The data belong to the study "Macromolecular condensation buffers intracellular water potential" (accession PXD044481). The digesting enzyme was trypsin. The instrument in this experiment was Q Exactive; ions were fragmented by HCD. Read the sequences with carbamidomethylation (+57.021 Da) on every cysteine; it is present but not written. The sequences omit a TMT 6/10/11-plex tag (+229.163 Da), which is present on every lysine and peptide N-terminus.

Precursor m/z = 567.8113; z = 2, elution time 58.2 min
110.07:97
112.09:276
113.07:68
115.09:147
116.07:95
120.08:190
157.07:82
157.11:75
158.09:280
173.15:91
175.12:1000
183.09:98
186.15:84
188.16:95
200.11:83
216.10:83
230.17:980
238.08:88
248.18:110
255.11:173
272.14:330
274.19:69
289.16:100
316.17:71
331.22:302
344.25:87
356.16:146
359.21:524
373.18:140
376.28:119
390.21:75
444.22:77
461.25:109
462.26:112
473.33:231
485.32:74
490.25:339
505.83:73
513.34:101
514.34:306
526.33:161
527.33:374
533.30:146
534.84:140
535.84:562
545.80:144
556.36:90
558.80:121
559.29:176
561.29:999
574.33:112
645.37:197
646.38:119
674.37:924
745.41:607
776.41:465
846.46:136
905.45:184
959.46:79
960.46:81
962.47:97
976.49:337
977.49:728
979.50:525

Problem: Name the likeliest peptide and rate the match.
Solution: EMALATNR (99%)

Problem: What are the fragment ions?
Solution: 112.09 [imm. R-NH3], 157.11 [y1-H2O], 158.09 [y1-NH3], 175.12 [y1], 216.10 [TN internal], 230.17 [whole tag], 272.14 [y2-NH3], 289.16 [y2], 316.17 [MAL internal], 331.22 [a1], 359.21 [b1], 373.18 [y3-NH3], 390.21 [y3], 444.22 [y4-NH3], 461.25 [y4], 462.26 [a2], 490.25 [b2], 533.30 [a3], 558.80 [p-H2O++], 559.29 [p-NH3++], 561.29 [b3], 574.33 [y5], 645.37 [y6], 646.38 [a4], 674.37 [b4], 745.41 [b5], 776.41 [y7], 846.46 [b6]

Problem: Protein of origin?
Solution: Vacuolar protein sorting-associated protein 37C (Vps37c, Q8R105), residues 40 to 47.

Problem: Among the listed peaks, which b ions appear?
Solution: b1, b2, b3, b4, b5 and b6.

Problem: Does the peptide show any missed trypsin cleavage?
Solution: No, none.

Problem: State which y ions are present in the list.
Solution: y1, y2, y3, y4, y5, y6 and y7.